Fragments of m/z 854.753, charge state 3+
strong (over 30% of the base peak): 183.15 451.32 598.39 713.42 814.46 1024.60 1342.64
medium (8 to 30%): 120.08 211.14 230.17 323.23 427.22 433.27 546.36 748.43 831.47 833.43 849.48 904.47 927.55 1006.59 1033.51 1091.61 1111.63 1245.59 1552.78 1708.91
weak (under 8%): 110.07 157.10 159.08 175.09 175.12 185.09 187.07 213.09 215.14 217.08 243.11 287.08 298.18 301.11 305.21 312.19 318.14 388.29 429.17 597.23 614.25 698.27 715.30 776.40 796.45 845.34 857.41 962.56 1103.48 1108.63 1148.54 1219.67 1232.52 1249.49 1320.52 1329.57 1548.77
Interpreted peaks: 451.32 = y(1) +K[TMTpro], 598.39 = y(2) +F, 713.42 = y(3) +D, 814.46 = y(4) +T, 927.55 = y(5) +I, 1024.60 = y(6) +P, 1111.63 = y(7) +S, 187.07 = b(2) +GE, 301.11 = b(3) +N, 429.17 = b(4) +Q, 614.25 = b(6) +GQ, 715.30 = b(7) +T, 796.45 = y(4)-H2O, 1006.59 = y(6)-H2O, 597.23 = b(6)-NH3, 698.27 = b(7)-NH3, 845.34 = b(8)-NH3, 1249.49 = b(12)-H2O, 1320.52 = b(13)-H2O, 159.08 = a(2), 157.10 = internal SP-CO, 183.15 = internal PI-CO, 185.09 = internal SP, 211.14 = internal PI, 215.14 = internal IT, 217.08 = internal TD, 243.11 = internal NQ, 298.18 = internal LSP, 312.19 = internal PIT, 427.22 = internal PITD, 120.08 = immonium F, 305.21 = cleaved tag
Possible peptides:
1. GENQGQTFTC[Carbamidomethyl]GSALSPITDFK[TMTpro], probability 99%
Mods: carbamidomethylation on C10 and a TMTpro tag on K21
Elemental formula: C104[13C]7H173N27[15N]2O38S
Calculated monoisotopic mass: 2561.2393 Da
Intensity explained: 62%
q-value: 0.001
Taxon: Rattus norvegicus
Observed mass: 2561.237 Da

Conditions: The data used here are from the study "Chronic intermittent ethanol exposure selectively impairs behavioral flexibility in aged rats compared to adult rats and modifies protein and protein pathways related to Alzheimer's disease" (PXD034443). Origin (species): Rattus norvegicus. Sample conditions: material: hippocampus; time: young adult (8 weeks old at start); tmt mix: ethanol gavage and water gavage rats; fraction: 21. Protein cleavage by trypsin. Which instrument? Q Exactive HF.